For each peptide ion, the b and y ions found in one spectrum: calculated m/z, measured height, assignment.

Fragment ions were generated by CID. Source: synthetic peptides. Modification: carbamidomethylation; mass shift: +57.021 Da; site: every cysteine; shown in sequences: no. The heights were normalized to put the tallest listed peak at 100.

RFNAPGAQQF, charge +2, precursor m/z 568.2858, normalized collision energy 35
166.09 [4%] "y1"
294.14 [20%] "y2"
304.18 [2%] "b2"
322.17 [1%] "b6²⁺"
357.69 [8%] "b7²⁺"
418.22 [12%] "b3"
421.72 [16%] "b8²⁺"
422.20 [10%] "y3"
485.75 [100%] "b9²⁺"
489.26 [89%] "b4"
493.24 [3%] "y4"
550.26 [41%] "y5"
586.31 [2%] "b5"
643.33 [6%] "b6"
647.31 [62%] "y6"
714.37 [29%] "b7"
718.35 [13%] "y7"
832.39 [2%] "y8"
842.43 [45%] "b8"
970.49 [9%] "b9"

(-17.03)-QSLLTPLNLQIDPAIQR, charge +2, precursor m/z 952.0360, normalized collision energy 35
303.18 [8%] "y2"
416.26 [5%] "y3"
425.24 [4%] "b4"
487.30 [2%] "y4"
526.29 [32%] "b5"
527.31 [6%] "y9²⁺"
584.35 [89%] "y5"
689.40 [79%] "y12²⁺"
699.38 [100%] "y6"
736.42 [7%] "b7"
739.92 [77%] "y13²⁺"
796.46 [13%] "y14²⁺"
812.46 [29%] "y7"
850.47 [4%] "b8"
853.00 [3%] "y15²⁺"
896.52 [2%] "y16²⁺"
940.52 [27%] "y8"
963.55 [30%] "b9"
1053.61 [18%] "y9"
1091.61 [7%] "b10"
1167.65 [18%] "y10"
1204.69 [82%] "b11"
1280.73 [2%] "y11"
1319.72 [12%] "b12"
1377.78 [80%] "y12"
1478.83 [4%] "y13"
1487.81 [3%] "b14"
1600.89 [13%] "b15"
1728.95 [2%] "b16"

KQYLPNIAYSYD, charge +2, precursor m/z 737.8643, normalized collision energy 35
257.16 [1%] "b2"
297.11 [14%] "y2"
384.14 [15%] "y3"
420.22 [5%] "b3"
533.31 [88%] "b4"
546.30 [2%] "b9²⁺"
547.20 [20%] "y4"
589.81 [7%] "b10²⁺"
618.24 [30%] "y5"
630.36 [2%] "b5"
671.35 [32%] "b11²⁺"
744.40 [2%] "b6"
845.37 [2%] "y7"
857.49 [48%] "b7"
928.53 [39%] "b8"
942.42 [100%] "y8"
1055.50 [9%] "y9"
1091.59 [57%] "b9"
1178.62 [25%] "b10"
1218.57 [3%] "y10"

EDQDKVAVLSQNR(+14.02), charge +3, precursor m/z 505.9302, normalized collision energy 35
189.13 [3%] "y1"
216.12 [4%] "y3²⁺"
245.08 [2%] "b2"
259.64 [12%] "y4²⁺"
303.18 [20%] "y2"
316.18 [27%] "y5²⁺"
358.17 [1%] "b6²⁺"
365.71 [11%] "y6²⁺"
393.69 [7%] "b7²⁺"
401.23 [5%] "y7²⁺"
431.24 [37%] "y3"
443.22 [23%] "b8²⁺"
450.77 [3%] "y8²⁺"
488.16 [15%] "b4"
499.76 [38%] "b9²⁺"
518.27 [100%] "y4"
543.28 [20%] "b10²⁺"
572.33 [3%] "y10²⁺"
607.31 [13%] "b11²⁺"
616.26 [3%] "b5"
631.35 [35%] "y5"
636.36 [4%] "y11²⁺"
664.33 [1%] "b12²⁺"
715.33 [2%] "b6"
730.42 [5%] "y6"
786.36 [5%] "b7"
885.43 [17%] "b8"
900.53 [2%] "y8"
998.52 [3%] "b9"

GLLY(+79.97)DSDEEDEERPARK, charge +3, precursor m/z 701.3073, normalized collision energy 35
236.16 [8%] "y4²⁺"
284.20 [3%] "b3"
303.21 [5%] "y2"
314.21 [3%] "y5²⁺"
374.25 [11%] "y3"
378.73 [5%] "y6²⁺"
443.25 [7%] "y7²⁺"
471.30 [100%] "y4"
500.76 [5%] "y8²⁺"
527.23 [5%] "b4"
565.28 [12%] "y9²⁺"
627.40 [10%] "y5"
629.80 [14%] "y10²⁺"
642.25 [6%] "b5"
687.32 [27%] "y11²⁺"
729.29 [22%] "b6"
730.83 [8%] "y12²⁺"
756.45 [2%] "y6"
788.35 [10%] "y13²⁺"
816.31 [8%] "b13²⁺"
844.31 [28%] "b7"
864.84 [3%] "b14²⁺"
885.49 [17%] "y7"
900.35 [10%] "b15²⁺"
909.86 [11%] "y14²⁺"
966.40 [6%] "y15²⁺"
973.36 [22%] "b8"
978.40 [47%] "b16²⁺"
1000.52 [51%] "y8"
1022.95 [3%] "y16²⁺"
1102.40 [5%] "b9"
1129.56 [29%] "y9"
1217.42 [1%] "b10"
1258.60 [14%] "y10"
1373.63 [15%] "y11"
1631.61 [3%] "b13"

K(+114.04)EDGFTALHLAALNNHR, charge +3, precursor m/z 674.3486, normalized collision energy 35
244.11 [3%] "b3²⁺"
272.62 [2%] "b4²⁺"
312.18 [4%] "y2"
327.18 [2%] "y5²⁺"
346.16 [1%] "b5²⁺"
362.70 [4%] "y6²⁺"
372.19 [13%] "b2"
398.21 [4%] "y7²⁺"
426.22 [7%] "y3"
432.20 [3%] "b7²⁺"
454.76 [8%] "y8²⁺"
487.21 [12%] "b3"
488.74 [5%] "b8²⁺"
523.29 [31%] "y9²⁺"
540.26 [23%] "y4"
544.24 [5%] "b4"
557.27 [54%] "b9²⁺"
579.83 [10%] "y10²⁺"
613.81 [38%] "b10²⁺"
615.35 [17%] "y11²⁺"
649.33 [52%] "b11²⁺"
653.35 [38%] "y5"
665.87 [24%] "y12²⁺"
684.85 [9%] "b12²⁺"
691.30 [6%] "b5"
724.38 [38%] "y6"
739.40 [9%] "y13²⁺"
741.39 [17%] "b13²⁺"
767.92 [51%] "y14²⁺"
792.35 [5%] "b6"
795.42 [72%] "y7"
798.41 [10%] "b14²⁺"
825.43 [100%] "y15²⁺"
855.43 [9%] "b15²⁺"
863.39 [8%] "b7"
889.95 [54%] "y16²⁺"
908.51 [39%] "y8"
923.96 [14%] "b16²⁺"
976.47 [23%] "b8"
1045.56 [9%] "y9"
1113.53 [3%] "b9"
1158.65 [2%] "y10"

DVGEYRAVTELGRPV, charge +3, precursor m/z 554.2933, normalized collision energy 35
215.14 [8%] "y2"
371.24 [2%] "y3"
386.22 [6%] "y7²⁺"
401.17 [2%] "b4"
428.26 [36%] "y4"
445.72 [14%] "b8²⁺"
471.27 [6%] "y9²⁺"
496.25 [14%] "b9²⁺"
541.35 [7%] "y5"
560.77 [7%] "b10²⁺"
617.31 [44%] "b11²⁺"
630.86 [12%] "y11²⁺"
645.82 [3%] "b12²⁺"
670.39 [5%] "y6"
695.38 [3%] "y12²⁺"
720.33 [1%] "b6"
723.89 [100%] "y13²⁺"
771.44 [12%] "y7"
772.40 [10%] "b14²⁺"
773.42 [6%] "y14²⁺"
791.37 [2%] "b7"
890.44 [6%] "b8"
991.48 [2%] "b9"
1120.53 [3%] "b10"